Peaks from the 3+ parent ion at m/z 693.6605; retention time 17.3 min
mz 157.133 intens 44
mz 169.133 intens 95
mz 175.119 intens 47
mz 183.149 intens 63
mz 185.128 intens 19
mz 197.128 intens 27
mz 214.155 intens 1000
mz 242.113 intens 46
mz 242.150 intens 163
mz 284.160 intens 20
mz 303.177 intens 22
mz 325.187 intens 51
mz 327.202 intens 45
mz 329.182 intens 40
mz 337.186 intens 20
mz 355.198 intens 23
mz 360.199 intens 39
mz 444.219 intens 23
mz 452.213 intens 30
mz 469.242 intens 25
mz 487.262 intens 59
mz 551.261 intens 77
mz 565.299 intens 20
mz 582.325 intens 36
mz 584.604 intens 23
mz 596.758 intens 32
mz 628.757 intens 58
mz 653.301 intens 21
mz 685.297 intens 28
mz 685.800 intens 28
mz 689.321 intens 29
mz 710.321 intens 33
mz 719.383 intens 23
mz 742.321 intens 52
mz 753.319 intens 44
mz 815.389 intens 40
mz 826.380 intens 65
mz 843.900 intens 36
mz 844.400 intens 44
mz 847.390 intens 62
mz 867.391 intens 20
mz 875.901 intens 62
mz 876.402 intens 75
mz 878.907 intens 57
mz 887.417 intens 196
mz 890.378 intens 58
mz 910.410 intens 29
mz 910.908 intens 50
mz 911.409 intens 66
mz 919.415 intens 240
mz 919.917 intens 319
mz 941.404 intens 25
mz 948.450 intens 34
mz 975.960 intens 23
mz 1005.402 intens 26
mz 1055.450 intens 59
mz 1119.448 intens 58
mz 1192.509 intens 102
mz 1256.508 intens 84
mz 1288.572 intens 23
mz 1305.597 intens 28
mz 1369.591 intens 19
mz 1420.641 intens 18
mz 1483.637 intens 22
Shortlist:
* [Carbamidomethyl]-ALSGPINIHNDHSDTM[Oxidation]GAR, 85%
Monoisotopic mass: 2077.9600 Da
Precursor mass error: -0.1 ppm
Matched intensity: 84%
Bonds covered: 15 of 18
Protein: Pyruvate flavodoxin/ferredoxin oxidoreductase domain protein (Cthe_2392, A3DI15)
Organism: Acetivibrio thermocellus
Residues the ladder does not order: P5-I6, S13-D14, G17-A18
Annotated peaks:
175.119,y1
303.177,y3
551.261,y5
753.319,y7
890.378,y8
1005.402,y9
1119.448,y10
1256.508,y11
628.757,y11²⁺
1369.591,y12
685.297,y12²⁺
1483.637,y13
742.321,y13²⁺
847.390,y15²⁺
875.901,y16²⁺
919.415,y17²⁺
975.960,y18²⁺
242.150,b2
329.182,b3
815.389,b15²⁺
487.262,y5-CH4SO
689.321,y7-CH4SO
826.380,y8-CH4SO
941.404,y9-CH4SO
1055.450,y10-CH4SO
1192.509,y11-CH4SO
596.758,y11-CH4SO²⁺
1305.597,y12-CH4SO
653.301,y12-CH4SO²⁺
710.321,y13-CH4SO²⁺
843.900,y16-CH4SO²⁺
867.391,y16-NH3²⁺
887.417,y17-CH4SO²⁺
910.410,y17-H2O²⁺
910.908,y17-NH3²⁺
214.155,a2
242.113,internal SGP
325.187,internal PIN
355.198,internal LSGP
685.800,y12²⁺ 13C
844.400,y16-CH4SO²⁺ 13C
876.402,y16²⁺ 13C
911.409,y17-NH3²⁺ 13C
919.917,y17²⁺ 13C

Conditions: Recorded for this sample: organism: SEM1b microbial consortium (Ruminiclostridium thermocellum, Coprothermobacter proteolyticus, Methanothermobacter thermautotrophicus and others); material: cells from culture; medium: spruce cellulose medium; time: 23 h. Digested with trypsin. The fragmentation method was HCD, and the measurements were made on Q Exactive.